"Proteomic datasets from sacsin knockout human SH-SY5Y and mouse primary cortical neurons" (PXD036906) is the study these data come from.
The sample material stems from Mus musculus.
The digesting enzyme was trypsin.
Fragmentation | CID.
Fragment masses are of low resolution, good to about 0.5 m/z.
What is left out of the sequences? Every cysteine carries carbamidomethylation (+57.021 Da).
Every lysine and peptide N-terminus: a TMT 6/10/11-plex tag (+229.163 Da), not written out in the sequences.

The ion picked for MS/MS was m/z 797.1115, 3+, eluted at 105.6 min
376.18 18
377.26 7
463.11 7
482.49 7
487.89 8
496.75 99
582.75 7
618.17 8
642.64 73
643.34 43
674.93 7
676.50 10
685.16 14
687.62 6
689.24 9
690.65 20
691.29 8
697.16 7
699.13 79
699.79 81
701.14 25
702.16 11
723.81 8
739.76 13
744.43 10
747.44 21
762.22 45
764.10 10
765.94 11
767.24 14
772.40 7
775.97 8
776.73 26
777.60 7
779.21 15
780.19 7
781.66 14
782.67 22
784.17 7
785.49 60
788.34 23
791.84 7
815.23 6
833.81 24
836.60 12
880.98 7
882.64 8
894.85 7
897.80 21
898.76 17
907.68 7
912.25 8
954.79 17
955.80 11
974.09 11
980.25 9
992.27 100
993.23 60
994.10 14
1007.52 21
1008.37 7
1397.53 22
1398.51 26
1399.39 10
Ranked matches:
  LSLSAPLTTNGLPESTDSK (90%)
PTMs: only the fixed ones; Precursor error: -1.1 ppm; Share of listed intensity explained: 43%; Cleavages seen: 8 of 18; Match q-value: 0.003; Order taken from the database: L1-S2, L3-A5, P6-L7, T9-G11, P13-D17
Assigned peaks:
376.18 18 y1
377.26 7 unknown
463.11 7 y2
482.49 7 unknown
487.89 8 unknown
496.75 99 y7^2
582.75 7 unknown
618.17 8 unknown
642.64 73 b11^2
643.34 43 unknown
674.93 7 unknown
676.50 10 unknown
685.16 14 unknown
687.62 6 unknown
689.24 9 y11^2
690.65 20 unknown
691.29 8 unknown
697.16 7 unknown
699.13 79 unknown
699.79 81 b12^2
701.14 25 b5
702.16 11 b5 13C
723.81 8 unknown
739.76 13 y12^2
744.43 10 unknown
747.44 21 unknown
762.22 45 unknown
764.10 10 unknown
765.94 11 unknown
767.24 14 unknown
772.40 7 unknown
775.97 8 unknown
776.73 26 unknown
777.60 7 unknown
779.21 15 unknown
780.19 7 unknown
781.66 14 unknown
782.67 22 unknown
784.17 7 unknown
785.49 60 unknown
788.34 23 unknown
791.84 7 unknown
815.23 6 unknown
833.81 24 unknown
836.60 12 unknown
880.98 7 unknown
882.64 8 unknown
894.85 7 unknown
897.80 21 unknown
898.76 17 unknown
907.68 7 unknown
912.25 8 unknown
954.79 17 b17-H2O^2
955.80 11 unknown
974.09 11 unknown
980.25 9 y17^2
992.27 100 y7
993.23 60 y7 13C
994.10 14 unknown
1007.52 21 b18^2
1008.37 7 unknown
1397.53 22 b12
1398.51 26 unknown
1399.39 10 unknown